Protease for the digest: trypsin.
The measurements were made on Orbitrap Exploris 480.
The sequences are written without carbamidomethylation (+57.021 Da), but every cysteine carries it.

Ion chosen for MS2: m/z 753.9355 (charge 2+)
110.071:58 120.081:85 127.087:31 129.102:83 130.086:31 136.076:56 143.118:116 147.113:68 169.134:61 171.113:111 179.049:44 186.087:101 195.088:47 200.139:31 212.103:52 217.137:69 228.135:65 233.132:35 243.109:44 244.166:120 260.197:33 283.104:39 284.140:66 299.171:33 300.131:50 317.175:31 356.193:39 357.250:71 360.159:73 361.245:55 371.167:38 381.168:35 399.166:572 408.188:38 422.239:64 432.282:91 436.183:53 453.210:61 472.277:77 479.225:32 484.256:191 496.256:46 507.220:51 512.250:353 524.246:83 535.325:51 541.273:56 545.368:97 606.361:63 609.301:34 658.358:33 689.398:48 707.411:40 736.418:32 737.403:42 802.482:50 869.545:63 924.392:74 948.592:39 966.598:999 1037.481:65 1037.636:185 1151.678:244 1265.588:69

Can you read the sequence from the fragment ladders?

A precursor at m/z 753.9355 with charge 2+ means a neutral mass of 1505.856 Da.

The y ladder begins at 19.018 (water plus a proton) and is read from the C-terminus:
y1 147.113: +128.095 = K
y2 260.197: +113.084 = L/I
y3 361.245: +101.048 = T
y4 432.282: +71.037 = A
y5 545.368: +113.086 = L/I
y(n) 869.545: +324.177 = an unread stretch
y(n) 966.598: +97.053 = P
y(n) 1037.636: +71.038 = A
y(n) 1151.678: +114.042 = N
MH+ - last y ion: 355.19 = an unread stretch

Series: b; read from: N-terminus; start: a proton (1.007):
b2 171.113: +170.106 = a mass that would fit A + V, or G + L/I
b3 228.135: +57.022 = G
b4 356.193: +128.058 = Q
b6 541.273: +185.080 = a mass that would fit A + N, or G + Q

Reading, N- to C-terminus: <gap 170.106>GQNAP<gap 324.177>LATLK (unresolved stretches are given as masses). I and L are not distinguished.

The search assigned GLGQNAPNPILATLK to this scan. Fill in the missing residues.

Gap 170.106 -> GL (170.106)
Gap 324.177 -> NPI (324.180)
The whole peptide comes to 1505.857 Da, against 1505.856 measured.

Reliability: 0.99
Peak assignments: [(147.113, "y1 +K"), (260.197, "y2 +L"), (361.245, "y3 +T"), (432.282, "y4 +A"), (545.368, "y5 +L"), (869.545, "y8 +NPI"), (966.598, "y9 +P"), (1037.636, "y10 +A"), (1151.678, "y11 +N"), (171.113, "b2 +GL"), (228.135, "b3 +G"), (356.193, "b4 +Q"), (541.273, "b6 +NA"), (129.102, "y1-18"), (130.086, "y1-17"), (948.592, "y9-18"), (453.210, "b5-17"), (524.246, "b6-17"), (143.118, "a2"), (200.139, "a3"), (186.087, "int. GQ"), (212.103, "int. PN"), (243.109, "int. QN"), (299.171, "int. LGQ"), (300.131, "int. GQN"), (371.167, "int. GQNA"), (422.239, "int. PNPI"), (535.325, "int. PNPIL"), (606.361, "int. PNPILA")]